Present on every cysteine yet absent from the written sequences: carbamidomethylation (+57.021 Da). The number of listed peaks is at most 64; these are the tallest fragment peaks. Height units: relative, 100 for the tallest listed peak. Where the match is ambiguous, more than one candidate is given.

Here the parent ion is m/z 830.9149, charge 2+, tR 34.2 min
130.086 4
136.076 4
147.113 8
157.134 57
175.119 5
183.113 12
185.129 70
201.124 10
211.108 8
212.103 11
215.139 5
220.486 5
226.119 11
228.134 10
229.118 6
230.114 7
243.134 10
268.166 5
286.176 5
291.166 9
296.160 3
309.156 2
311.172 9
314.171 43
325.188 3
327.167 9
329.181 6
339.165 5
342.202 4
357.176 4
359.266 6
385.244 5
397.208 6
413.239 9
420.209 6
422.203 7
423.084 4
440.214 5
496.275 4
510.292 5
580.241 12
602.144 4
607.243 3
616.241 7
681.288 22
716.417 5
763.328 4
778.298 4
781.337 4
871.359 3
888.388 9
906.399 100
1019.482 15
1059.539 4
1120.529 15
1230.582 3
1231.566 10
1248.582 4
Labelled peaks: 147.113 [y1 +K], 291.166 [y3 +GS], 420.209 [y4 +E], 580.241 [y5 +C], 681.288 [y6 +T], 906.399 [y8 +PQ], 1019.482 [y9 +L], 1120.529 [y10 +T], 1248.582 [y11 +Q], 185.129 [b2 +AL], 314.171 [b3 +E], 413.239 [b4 +V], 130.086 [y1-NH3], 888.388 [y8-H2O], 1230.582 [y11-H2O], 1231.566 [y11-NH3], 296.160 [b3-H2O], 157.134 [a2], 286.176 [a3], 385.244 [a4], 201.124 [internal-EV-CO], 211.108 [internal-EV-H2O], 212.103 [internal-QT-H2O], 215.139 [internal-TL], 226.119 [internal-PQ], 228.134 [internal-VQ], 229.118 [internal-EV], 230.114 [internal-QT], 243.134 [internal-LE], 309.156 [internal-PQT-H2O], 311.172 [internal-VQT-H2O], 327.167 [internal-PQT], 329.181 [internal-VQT], 339.165 [internal-EVQ-H2O], 342.202 [internal-LEV], 357.176 [internal-EVQ], 616.241 [internal-PQTCE]
Hits:
1. ALEVQTLPQTCEGSK - high
Modifications: only the fixed ones
Formula: C69H117N19O26S
Share of listed intensity explained: 84%
Bond coverage: 11 of 14
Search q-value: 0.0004
Measured neutral mass: 1659.815 Da
Cleavage: one end was not made by the enzyme
Residues the ladder does not order: A1-L2, P8-Q9, G13-S14

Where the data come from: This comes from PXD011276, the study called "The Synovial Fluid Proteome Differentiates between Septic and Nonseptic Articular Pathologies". Sample organism: Equus caballus. Recorded for this sample: material: synovial fluid; health: osteochondrosis; extract: ProteoMiner low-abundance protein enrichment, on-bead tryptic digest. The protease here was trypsin. Recorded on Q Exactive.